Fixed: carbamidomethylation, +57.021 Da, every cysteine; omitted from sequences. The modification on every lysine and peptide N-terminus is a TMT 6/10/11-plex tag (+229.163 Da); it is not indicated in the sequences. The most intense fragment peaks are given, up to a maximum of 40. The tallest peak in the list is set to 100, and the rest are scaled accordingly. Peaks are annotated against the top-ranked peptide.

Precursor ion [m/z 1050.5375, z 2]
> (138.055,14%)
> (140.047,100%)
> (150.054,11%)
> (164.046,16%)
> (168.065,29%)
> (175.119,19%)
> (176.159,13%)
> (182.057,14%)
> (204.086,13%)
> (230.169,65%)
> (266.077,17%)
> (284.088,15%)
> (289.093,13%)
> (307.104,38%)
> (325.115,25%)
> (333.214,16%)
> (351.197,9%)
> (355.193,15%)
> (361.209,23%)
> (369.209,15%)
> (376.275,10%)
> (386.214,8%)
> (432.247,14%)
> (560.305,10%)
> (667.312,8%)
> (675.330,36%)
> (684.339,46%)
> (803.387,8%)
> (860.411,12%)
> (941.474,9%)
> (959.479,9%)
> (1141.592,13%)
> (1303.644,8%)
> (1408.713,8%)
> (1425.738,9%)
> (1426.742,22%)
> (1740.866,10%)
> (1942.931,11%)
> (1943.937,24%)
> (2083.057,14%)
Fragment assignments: 175.119 (y(1) +R); 386.214 (y(4) +PGG); 684.339 (y(8)); 941.474 (y(11) +SGI); 1141.592 (y(13) +SL); 1425.738 (y(16) +QGV); 361.209 (b(1) +M); 432.247 (b(2) +A); 560.305 (b(3) +Q); 675.330 (b(4) +D); 803.387 (b(5) +Q); 860.411 (b(6) +G); 959.479 (b(7) +V); 1303.644 (b(11)); 667.312 (y(8)-NH3); 1408.713 (y(16)-NH3); 333.214 (a(1)); 230.169 (cleaved tag)
Interpretation: MAQDQGVSLSGIPGSGPGGR
Confidence: 99%
Chemical formula: C84[13C]4H147N26[15N]O30S
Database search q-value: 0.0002
Species: Nematostella vectensis
Measured neutral mass: 2099.060 Da

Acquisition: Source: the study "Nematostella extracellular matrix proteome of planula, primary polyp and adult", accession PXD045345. Species sampled: Nematostella vectensis. Sample details: material: decellularized mesoglea (extracellular matrix). Cleavage enzyme: trypsin. The mass spectrometer was Q Exactive.